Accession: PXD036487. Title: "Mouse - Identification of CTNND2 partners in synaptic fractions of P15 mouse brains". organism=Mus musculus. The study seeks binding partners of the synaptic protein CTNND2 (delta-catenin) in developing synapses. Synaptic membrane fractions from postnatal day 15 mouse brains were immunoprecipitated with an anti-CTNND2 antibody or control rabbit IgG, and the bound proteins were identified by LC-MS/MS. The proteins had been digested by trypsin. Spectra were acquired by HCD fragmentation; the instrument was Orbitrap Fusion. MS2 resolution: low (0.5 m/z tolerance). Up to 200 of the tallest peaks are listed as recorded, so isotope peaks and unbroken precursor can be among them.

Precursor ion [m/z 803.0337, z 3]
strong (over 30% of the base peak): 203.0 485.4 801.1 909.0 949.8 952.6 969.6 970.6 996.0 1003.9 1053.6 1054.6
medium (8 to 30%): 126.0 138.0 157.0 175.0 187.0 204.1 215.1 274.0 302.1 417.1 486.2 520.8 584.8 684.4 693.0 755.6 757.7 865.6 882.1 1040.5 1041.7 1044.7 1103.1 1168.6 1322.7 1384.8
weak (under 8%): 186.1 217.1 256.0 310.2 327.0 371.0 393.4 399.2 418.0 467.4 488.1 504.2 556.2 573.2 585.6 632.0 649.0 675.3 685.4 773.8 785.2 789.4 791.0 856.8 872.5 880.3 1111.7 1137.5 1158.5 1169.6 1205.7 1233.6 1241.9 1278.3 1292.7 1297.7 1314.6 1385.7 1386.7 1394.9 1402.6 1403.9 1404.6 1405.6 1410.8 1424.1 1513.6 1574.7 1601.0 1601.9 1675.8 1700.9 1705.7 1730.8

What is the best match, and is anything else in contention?
SDVDSSSESESEGAAPSTPRVQGK
Assignment confidence: very high, 99%

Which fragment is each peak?
175.0 -> a(2), 186.1 -> y(2)-18, 187.0 -> y(2)-17, 203.0 -> b(2), 204.1 -> y(2), 274.0 -> a(3), 302.1 -> b(3), 393.4 -> y(7)^2, 399.2 -> b(4)-18, 417.1 -> b(4), 485.4 -> y(9)^2, 504.2 -> b(5), 520.8 -> y(10)^2, 573.2 -> b(6)-18, 584.8 -> y(12)^2, 675.3 -> b(14)-18^2, 684.4 -> y(6), 685.4 -> y(6)+i, 693.0 -> y(14)^2, 757.7 -> y(15)^2, 865.6 -> y(17)^2, 872.5 -> y(8), 909.0 -> y(18)^2, 952.6 -> y(19)^2, 969.6 -> y(9), 970.6 -> y(9)+i, 996.0 -> y(20)^2, 1040.5 -> y(10), 1041.7 -> y(10)+i, 1044.7 -> y(21)-18^2, 1053.6 -> y(21)^2, 1103.1 -> y(22)^2, 1111.7 -> y(11), 1168.6 -> y(12), 1169.6 -> y(12)+i, 1297.7 -> y(13), 1384.8 -> y(14), 1385.7 -> y(14)+i

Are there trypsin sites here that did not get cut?
Missed cleavages: 1; C-terminal to R20.

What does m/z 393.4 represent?
The peak at m/z 393.4 belongs to y(7)^2, i.e. the last 7 residues (TPRVQGK), charge 2+.

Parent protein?
Treacle protein (Tcof1, O08784), residues 603 to 626.